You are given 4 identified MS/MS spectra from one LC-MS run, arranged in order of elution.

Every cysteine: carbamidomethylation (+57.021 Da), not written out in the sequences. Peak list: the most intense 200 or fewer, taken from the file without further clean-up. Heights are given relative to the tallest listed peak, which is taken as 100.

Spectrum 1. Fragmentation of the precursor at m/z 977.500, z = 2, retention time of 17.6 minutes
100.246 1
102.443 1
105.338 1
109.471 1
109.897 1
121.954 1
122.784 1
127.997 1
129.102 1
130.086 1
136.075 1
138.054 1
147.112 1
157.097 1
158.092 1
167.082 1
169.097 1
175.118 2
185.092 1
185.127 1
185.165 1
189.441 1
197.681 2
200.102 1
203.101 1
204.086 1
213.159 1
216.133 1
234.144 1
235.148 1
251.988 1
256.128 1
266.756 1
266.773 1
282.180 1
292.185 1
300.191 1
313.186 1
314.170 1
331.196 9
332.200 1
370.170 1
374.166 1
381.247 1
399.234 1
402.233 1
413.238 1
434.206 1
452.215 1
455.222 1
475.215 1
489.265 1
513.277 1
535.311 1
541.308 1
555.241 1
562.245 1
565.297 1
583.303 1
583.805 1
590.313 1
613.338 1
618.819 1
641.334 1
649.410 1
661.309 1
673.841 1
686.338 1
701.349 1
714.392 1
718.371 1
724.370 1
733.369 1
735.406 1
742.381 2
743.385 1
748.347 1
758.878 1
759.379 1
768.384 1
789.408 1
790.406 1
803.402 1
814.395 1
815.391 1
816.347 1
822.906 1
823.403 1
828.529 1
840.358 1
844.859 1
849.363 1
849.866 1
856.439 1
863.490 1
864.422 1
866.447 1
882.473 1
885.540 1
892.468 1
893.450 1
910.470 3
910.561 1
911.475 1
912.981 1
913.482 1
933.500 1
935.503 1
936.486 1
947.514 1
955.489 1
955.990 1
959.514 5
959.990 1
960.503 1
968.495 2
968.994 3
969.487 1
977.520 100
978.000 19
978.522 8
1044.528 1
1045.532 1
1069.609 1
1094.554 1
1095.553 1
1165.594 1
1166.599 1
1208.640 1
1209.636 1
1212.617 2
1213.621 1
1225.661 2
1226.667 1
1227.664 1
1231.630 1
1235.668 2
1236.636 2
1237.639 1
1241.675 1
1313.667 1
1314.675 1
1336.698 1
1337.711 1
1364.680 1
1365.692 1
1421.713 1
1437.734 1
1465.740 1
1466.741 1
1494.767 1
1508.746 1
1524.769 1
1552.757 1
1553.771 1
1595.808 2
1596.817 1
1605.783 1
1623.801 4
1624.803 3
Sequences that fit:
#1 ELRNQTPAPSAAQTSAPSK [99%]
Mods: none
Monoisotopic mass: 1952.9916 Da
Cleavages seen: 16 of 18
Measured neutral mass: 1952.985 Da
Residues whose order the peaks leave open: P7-A8, P9-S10
Fragment annotation: 147.112 (y1), 234.144 (y2), 331.196 (y3), 402.233 (y4), 489.265 (y5), 590.313 (y6), 718.371 (y7), 789.408 (y8), 1044.528 (y11), 1212.617 (y13), 1313.667 (y14), 856.439 (y17 2+), 912.981 (y18 2+), 399.234 (b3), 513.277 (b4), 641.334 (b5), 742.381 (b6), 910.470 (b8), 1094.554 (b10), 1165.594 (b11), 583.303 (b11 2+), 1236.636 (b12), 618.819 (b12 2+), 1364.680 (b13), 1465.740 (b14), 733.369 (b14 2+), 1552.757 (b15), 1623.801 (b16), 129.102 (y1-H2O), 130.086 (y1-NH3), 216.133 (y2-H2O), 313.186 (y3-H2O), 314.170 (y3-NH3), 701.349 (y7-NH3), 724.370 (b6-H2O), 892.468 (b8-H2O), 893.450 (b8-NH3), 673.841 (b13-H2O 2+), 1605.783 (b16-H2O), 803.402 (b16-H2O 2+), 613.338 (a5), 714.392 (a6), 882.473 (a8), 1208.640 (a12), 1336.698 (a13), 1437.734 (a14), 1524.769 (a15), 1595.808 (a16), 968.495 (precursor-H2O 2+), 968.994 (precursor-NH3 2+), 157.097 (int. PS-CO), 167.082 (int. PS-H2O), 169.097 (int. PA), 185.092 (int. PS), 200.102 (int. AQ), 256.128 (int. APS), 455.222 (int. PSAAQ), 235.148 (y2 M+1), 332.200 (y3 M+1), 583.805 (b11 2+ M+1), 743.385 (b6 M+1), 790.406 (y8 M+1), 911.475 (b8 M+1), 913.482 (y18 2+ M+1), 969.487 (precursor-NH3 2+ M+1), 1045.532 (y11 M+1), 1095.553 (b10 M+1), 1166.599 (b11 M+1), 1209.636 (a12 M+1), 1213.621 (y13 M+1), 1237.639 (b12 M+1), 1314.675 (y14 M+1), 1337.711 (a13 M+1), 1365.692 (b13 M+1), 1466.741 (b14 M+1), 1553.771 (b15 M+1), 1596.817 (a16 M+1), 1624.803 (b16 M+1)

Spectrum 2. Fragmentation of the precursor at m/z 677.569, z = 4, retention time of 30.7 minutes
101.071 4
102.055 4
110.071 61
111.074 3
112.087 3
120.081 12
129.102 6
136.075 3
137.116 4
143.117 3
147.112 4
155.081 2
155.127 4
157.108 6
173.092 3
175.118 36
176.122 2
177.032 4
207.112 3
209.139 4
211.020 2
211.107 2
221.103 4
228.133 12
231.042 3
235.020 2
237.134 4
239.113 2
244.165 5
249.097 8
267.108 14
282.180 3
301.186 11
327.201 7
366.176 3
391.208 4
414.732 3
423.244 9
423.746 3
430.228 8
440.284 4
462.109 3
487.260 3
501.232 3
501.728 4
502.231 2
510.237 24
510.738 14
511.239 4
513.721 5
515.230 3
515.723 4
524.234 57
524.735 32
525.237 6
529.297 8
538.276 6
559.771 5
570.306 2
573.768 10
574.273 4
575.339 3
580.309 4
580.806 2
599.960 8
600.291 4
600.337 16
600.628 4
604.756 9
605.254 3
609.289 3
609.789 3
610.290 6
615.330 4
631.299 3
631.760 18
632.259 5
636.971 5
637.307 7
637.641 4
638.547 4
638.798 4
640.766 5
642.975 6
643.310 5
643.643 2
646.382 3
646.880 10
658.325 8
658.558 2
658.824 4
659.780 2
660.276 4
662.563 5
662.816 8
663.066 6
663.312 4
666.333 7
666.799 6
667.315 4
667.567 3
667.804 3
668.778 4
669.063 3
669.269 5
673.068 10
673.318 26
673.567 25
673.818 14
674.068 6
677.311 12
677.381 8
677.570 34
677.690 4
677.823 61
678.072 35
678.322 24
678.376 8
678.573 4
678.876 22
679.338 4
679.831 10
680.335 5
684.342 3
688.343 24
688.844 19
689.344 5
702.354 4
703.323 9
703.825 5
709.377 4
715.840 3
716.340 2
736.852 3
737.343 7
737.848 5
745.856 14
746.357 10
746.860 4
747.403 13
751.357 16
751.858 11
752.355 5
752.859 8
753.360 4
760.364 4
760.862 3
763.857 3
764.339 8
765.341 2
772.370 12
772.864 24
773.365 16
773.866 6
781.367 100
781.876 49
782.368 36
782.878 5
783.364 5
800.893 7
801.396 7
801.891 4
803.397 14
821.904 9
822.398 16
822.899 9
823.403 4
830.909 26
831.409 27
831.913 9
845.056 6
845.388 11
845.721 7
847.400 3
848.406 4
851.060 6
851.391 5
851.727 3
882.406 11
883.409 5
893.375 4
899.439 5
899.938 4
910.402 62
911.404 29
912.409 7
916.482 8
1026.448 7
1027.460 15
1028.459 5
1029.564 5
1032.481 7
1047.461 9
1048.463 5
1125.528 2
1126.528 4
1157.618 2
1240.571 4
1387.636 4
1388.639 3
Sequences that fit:
#1 RSFFQDEHVADSENAENRPFRR [99%]
Mods: none
Monoisotopic mass: 2706.2647 Da
Cleavages seen: 14 of 21
Measured neutral mass: 2706.247 Da
Residues whose order the peaks leave open: S2-F3, S12-E13, N14-E16, N17-R18, P19-R21
Fragment annotation: 175.118 (y1), 575.339 (y4), 423.244 (y6 2+), 580.309 (y9 2+), 688.343 (y11 2+), 745.856 (y12 2+), 830.909 (y14 2+), 899.439 (y15 2+), 599.960 (y15 3+), 642.975 (y16 3+), 851.060 (y21 3+), 638.547 (y21 4+), 391.208 (b3), 538.276 (b4), 666.333 (b5), 781.367 (b6), 910.402 (b7), 1047.461 (b8), 524.234 (b8 2+), 573.768 (b9 2+), 609.289 (b10 2+), 666.799 (b11 2+), 845.056 (b21 3+), 157.108 (y1-H2O), 414.732 (y6-NH3 2+), 679.338 (y11-H2O 2+), 679.831 (y11-NH3 2+), 736.852 (y12-H2O 2+), 737.343 (y12-NH3 2+), 772.370 (y13-H2O 2+), 772.864 (y13-NH3 2+), 821.904 (y14-H2O 2+), 822.398 (y14-NH3 2+), 764.339 (b6-NH3), 893.375 (b7-NH3), 515.230 (b8-H2O 2+), 515.723 (b8-NH3 2+), 753.360 (a6), 882.406 (a7), 673.068 (precursor-H2O 4+), 673.318 (precursor-NH3 4+), 677.570 (precursor 4+), 209.139 (int. HV-CO), 237.134 (int. HV), 239.113 (int. EH-CO), 249.097 (int. EH-H2O), 267.108 (int. EH), 366.176 (int. EHV), 510.237 (int. SFFQ), 101.071 (imm(Q)), 102.055 (imm(E)), 110.071 (imm(H)), 112.087 (imm(R-NH3)), 120.081 (imm(F)), 111.074 (imm(H) M+1), 176.122 (y1 M+1), 423.746 (y6 2+ M+1), 511.239 (int. SFFQ M+1), 524.735 (b8 2+ M+1), 525.237 (b8 2+ M+2), 574.273 (b9 2+ M+1), 580.806 (y9 2+ M+1), 600.291 (y15 3+ M+1), 600.628 (y15 3+ M+2), 609.789 (b10 2+ M+1), 638.798 (y21 4+ M+1), 643.310 (y16 3+ M+1), 643.643 (y16 3+ M+2), 673.567 (precursor-NH3 4+ M+1), 673.818 (precursor-NH3 4+ M+2), 674.068 (precursor-NH3 4+ M+3), 677.823 (precursor 4+ M+1), 678.072 (precursor 4+ M+2), 678.322 (precursor 4+ M+3), 680.335 (y11-NH3 2+ M+1), 688.844 (y11 2+ M+1), 689.344 (y11 2+ M+2), 737.848 (y12-NH3 2+ M+1), 746.357 (y12 2+ M+1), 746.860 (y12 2+ M+2), 765.341 (b6-NH3 M+1), 773.365 (y13-NH3 2+ M+1), 773.866 (y13-NH3 2+ M+2), 782.368 (b6 M+1), 822.899 (y14-NH3 2+ M+1), 823.403 (y14-NH3 2+ M+2), 831.409 (y14 2+ M+1), 831.913 (y14 2+ M+2), 845.388 (b21 3+ M+1), 845.721 (b21 3+ M+2), 851.391 (y21 3+ M+1), 851.727 (y21 3+ M+2), 883.409 (a7 M+1), 899.938 (y15 2+ M+1), 911.404 (b7 M+1), 912.409 (b7 M+2), 1048.463 (b8 M+1)

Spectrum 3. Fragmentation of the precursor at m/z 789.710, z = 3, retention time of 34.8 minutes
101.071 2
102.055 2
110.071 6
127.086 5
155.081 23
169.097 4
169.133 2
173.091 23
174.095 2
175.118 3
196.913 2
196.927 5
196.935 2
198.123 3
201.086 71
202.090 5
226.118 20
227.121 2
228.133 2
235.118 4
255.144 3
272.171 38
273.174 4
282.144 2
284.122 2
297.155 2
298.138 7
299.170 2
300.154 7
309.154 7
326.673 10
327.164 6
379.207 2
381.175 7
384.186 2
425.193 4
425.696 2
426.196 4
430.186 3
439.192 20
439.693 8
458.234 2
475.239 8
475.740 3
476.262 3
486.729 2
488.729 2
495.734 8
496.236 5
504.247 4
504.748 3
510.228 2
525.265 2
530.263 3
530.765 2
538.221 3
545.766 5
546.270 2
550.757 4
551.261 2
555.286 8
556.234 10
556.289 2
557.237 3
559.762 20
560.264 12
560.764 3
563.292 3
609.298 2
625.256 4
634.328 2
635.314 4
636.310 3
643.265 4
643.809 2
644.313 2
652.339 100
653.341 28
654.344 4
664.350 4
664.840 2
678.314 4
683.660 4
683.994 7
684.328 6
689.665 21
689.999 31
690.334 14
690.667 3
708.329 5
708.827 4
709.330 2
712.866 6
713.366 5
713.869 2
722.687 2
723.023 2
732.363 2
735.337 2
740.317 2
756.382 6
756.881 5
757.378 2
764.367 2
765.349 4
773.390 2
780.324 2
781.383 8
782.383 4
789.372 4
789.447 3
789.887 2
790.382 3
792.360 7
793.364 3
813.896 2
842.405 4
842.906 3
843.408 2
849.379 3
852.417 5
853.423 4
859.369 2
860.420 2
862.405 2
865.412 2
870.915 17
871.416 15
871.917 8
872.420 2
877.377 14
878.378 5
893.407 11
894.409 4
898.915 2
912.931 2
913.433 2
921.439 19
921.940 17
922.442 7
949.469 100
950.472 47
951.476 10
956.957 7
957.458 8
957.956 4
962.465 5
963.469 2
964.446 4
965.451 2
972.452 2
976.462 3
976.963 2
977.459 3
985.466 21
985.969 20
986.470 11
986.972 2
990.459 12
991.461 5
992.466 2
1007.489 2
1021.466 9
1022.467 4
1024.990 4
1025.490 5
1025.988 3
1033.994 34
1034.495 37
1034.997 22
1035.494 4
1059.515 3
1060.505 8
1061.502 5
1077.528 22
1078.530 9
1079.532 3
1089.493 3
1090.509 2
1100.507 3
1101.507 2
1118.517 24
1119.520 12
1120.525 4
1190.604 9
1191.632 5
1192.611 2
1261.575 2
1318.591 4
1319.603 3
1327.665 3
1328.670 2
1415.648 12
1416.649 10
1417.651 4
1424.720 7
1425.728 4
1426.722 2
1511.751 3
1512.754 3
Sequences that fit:
#1 AEVPGATGGDSPHLQPAEPPGEPR picked at isotope +1 [90%]
Mods: none
Monoisotopic mass: 2365.1299 Da
Cleavages seen: 21 of 23
Measured neutral mass: 2366.108 Da (M+1 peak)
Residues whose order the peaks leave open: A1-E2, G21-E22
Fragment annotation: 175.118 (y1), 272.171 (y2), 458.234 (y4), 555.286 (y5), 652.339 (y6), 326.673 (y6 2+), 781.383 (y7), 852.417 (y8), 949.469 (y9), 475.239 (y9 2+), 1077.528 (y10), 1190.604 (y11), 1327.665 (y12), 1424.720 (y13), 712.866 (y13 2+), 1511.751 (y14), 756.382 (y14 2+), 813.896 (y15 2+), 842.405 (y16 2+), 870.915 (y17 2+), 921.439 (y18 2+), 956.957 (y19 2+), 985.466 (y20 2+), 1033.994 (y21 2+), 689.665 (y21 3+), 722.687 (y22 3+), 201.086 (b2), 300.154 (b3), 525.265 (b6), 255.144 (y2-NH3), 384.186 (y3-NH3), 634.328 (y6-H2O), 635.314 (y6-NH3), 1059.515 (y10-H2O), 1060.505 (y10-NH3), 530.263 (y10-H2O 2+), 862.405 (y17-NH3 2+), 912.931 (y18-NH3 2+), 976.462 (y20-H2O 2+), 1024.990 (y21-H2O 2+), 282.144 (b3-H2O), 173.091 (a2), 127.086 (int. PG-CO), 155.081 (int. PG), 169.097 (int. PA), 198.123 (int. QP-CO), 226.118 (int. QP), 235.118 (int. PH), 284.122 (int. PGE), 297.155 (int. QPA), 298.138 (int. PAE), 327.164 (int. PGAT), 379.207 (int. HLQ), 381.175 (int. EPPG), 426.196 (int. QPAE), 476.262 (int. PHLQ), 101.071 (imm(Q)), 102.055 (imm(E)), 110.071 (imm(H)), 174.095 (a2 M+1), 202.090 (b2 M+1), 227.121 (int. QP M+1), 273.174 (y2 M+1), 475.740 (y9 2+ M+1), 530.765 (y10-H2O 2+ M+1), 556.289 (y5 M+1), 653.341 (y6 M+1), 654.344 (y6 M+2), 689.999 (y21 3+ M+1), 690.334 (y21 3+ M+2), 690.667 (y21 3+ M+3), 713.366 (y13 2+ M+1), 713.869 (y13 2+ M+2), 723.023 (y22 3+ M+1), 756.881 (y14 2+ M+1), 757.378 (y14 2+ M+2), 782.383 (y7 M+1), 842.906 (y16 2+ M+1), 843.408 (y16 2+ M+2), 853.423 (y8 M+1), 871.416 (y17 2+ M+1), 871.917 (y17 2+ M+2), 872.420 (y17 2+ M+3), 913.433 (y18-NH3 2+ M+1), 921.940 (y18 2+ M+1), 922.442 (y18 2+ M+2), 950.472 (y9 M+1), 951.476 (y9 M+2), 957.458 (y19 2+ M+1), 957.956 (y19 2+ M+2), 976.963 (y20-H2O 2+ M+1), 977.459 (y20-H2O 2+ M+2), 985.969 (y20 2+ M+1), 986.470 (y20 2+ M+2), 986.972 (y20 2+ M+3), 1025.490 (y21-H2O 2+ M+1), 1025.988 (y21-H2O 2+ M+2), 1034.495 (y21 2+ M+1), 1034.997 (y21 2+ M+2), 1035.494 (y21 2+ M+3), 1061.502 (y10-NH3 M+1), 1078.530 (y10 M+1), 1079.532 (y10 M+2), 1328.670 (y12 M+1), 1425.728 (y13 M+1), 1426.722 (y13 M+2), 1512.754 (y14 M+1)

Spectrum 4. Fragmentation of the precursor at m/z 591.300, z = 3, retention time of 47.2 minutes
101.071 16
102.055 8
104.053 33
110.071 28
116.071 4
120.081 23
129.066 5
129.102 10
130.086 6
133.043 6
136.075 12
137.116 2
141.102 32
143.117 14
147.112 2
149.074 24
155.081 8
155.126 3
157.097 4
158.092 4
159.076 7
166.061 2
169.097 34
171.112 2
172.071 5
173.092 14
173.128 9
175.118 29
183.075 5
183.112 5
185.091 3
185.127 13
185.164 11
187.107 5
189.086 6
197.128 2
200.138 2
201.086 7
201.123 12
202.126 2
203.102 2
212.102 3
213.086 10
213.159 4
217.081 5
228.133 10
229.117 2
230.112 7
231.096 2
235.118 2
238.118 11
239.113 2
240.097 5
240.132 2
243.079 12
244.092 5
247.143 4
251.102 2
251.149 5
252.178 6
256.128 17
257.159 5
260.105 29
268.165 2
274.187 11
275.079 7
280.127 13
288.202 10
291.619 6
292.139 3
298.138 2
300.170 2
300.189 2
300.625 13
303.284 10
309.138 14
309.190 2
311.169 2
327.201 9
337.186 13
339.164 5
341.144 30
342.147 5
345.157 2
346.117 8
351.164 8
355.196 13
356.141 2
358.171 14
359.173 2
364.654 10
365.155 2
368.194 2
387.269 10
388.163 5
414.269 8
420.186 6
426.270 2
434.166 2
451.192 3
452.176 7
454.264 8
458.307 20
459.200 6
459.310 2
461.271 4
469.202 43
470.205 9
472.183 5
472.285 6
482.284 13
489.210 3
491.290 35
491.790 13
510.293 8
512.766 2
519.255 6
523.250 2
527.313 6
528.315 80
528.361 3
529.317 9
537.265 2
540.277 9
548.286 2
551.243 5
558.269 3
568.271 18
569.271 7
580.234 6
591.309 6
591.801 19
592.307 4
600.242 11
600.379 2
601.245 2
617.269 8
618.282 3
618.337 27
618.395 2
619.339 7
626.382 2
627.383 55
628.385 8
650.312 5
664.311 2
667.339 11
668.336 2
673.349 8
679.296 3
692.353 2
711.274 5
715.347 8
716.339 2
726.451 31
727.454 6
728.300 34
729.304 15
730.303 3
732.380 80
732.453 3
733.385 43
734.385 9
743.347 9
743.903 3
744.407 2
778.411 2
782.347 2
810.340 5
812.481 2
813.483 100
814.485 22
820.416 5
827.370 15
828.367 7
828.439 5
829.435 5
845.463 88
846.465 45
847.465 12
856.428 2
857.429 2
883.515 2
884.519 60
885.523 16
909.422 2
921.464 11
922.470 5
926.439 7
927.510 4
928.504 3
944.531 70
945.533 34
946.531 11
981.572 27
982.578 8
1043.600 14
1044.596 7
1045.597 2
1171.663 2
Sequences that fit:
#1 MQPDQQVVINCAIVR picked at isotope +1 [90%]
Mods: only the fixed ones
Monoisotopic mass: 1769.8917 Da
Cleavages seen: 12 of 14
Measured neutral mass: 1770.878 Da (M+1 peak)
Residues whose order the peaks leave open: M1-Q2, P3-D4
Fragment annotation: 175.118 (y1), 274.187 (y2), 387.269 (y3), 458.307 (y4), 618.337 (y5), 732.380 (y6), 845.463 (y7), 944.531 (y8), 1043.600 (y9), 1171.663 (y10), 260.105 (b2), 472.183 (b4), 600.242 (b5), 728.300 (b6), 827.370 (b7), 926.439 (b8), 158.092 (y1-NH3), 257.159 (y2-NH3), 715.347 (y6-NH3), 828.439 (y7-NH3), 927.510 (y8-NH3), 243.079 (b2-NH3), 711.274 (b6-NH3), 810.340 (b7-NH3), 327.201 (int. QVV), 341.144 (int. QPD), 345.157 (int. CAI), 346.117 (int. NCA), 388.163 (int. INC), 426.270 (int. VVIN), 459.200 (int. INCA), 469.202 (int. QPDQ), 568.271 (int. PDQQV), 667.339 (int. PDQQVV), 101.071 (imm(Q)), 104.053 (imm(M)), 133.043 (imm(C(cam))), 342.147 (int. QPD M+1), 459.310 (y4 M+1), 470.205 (int. QPDQ M+1), 569.271 (int. PDQQV M+1), 601.245 (b5 M+1), 619.339 (y5 M+1), 729.304 (b6 M+1), 730.303 (b6 M+2), 733.385 (y6 M+1), 734.385 (y6 M+2), 828.367 (b7 M+1), 829.435 (y7-NH3 M+1), 846.465 (y7 M+1), 847.465 (y7 M+2), 945.533 (y8 M+1), 946.531 (y8 M+2), 1044.596 (y9 M+1), 1045.597 (y9 M+2)

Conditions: The origin of the sample is Homo sapiens. Recorded for this sample: strain: HEK293; material: cells; extract: total proteome; method: SILAC labelling; fraction: 09. Proteins were subjected to digestion with trypsin. The data were collected using HCD fragmentation.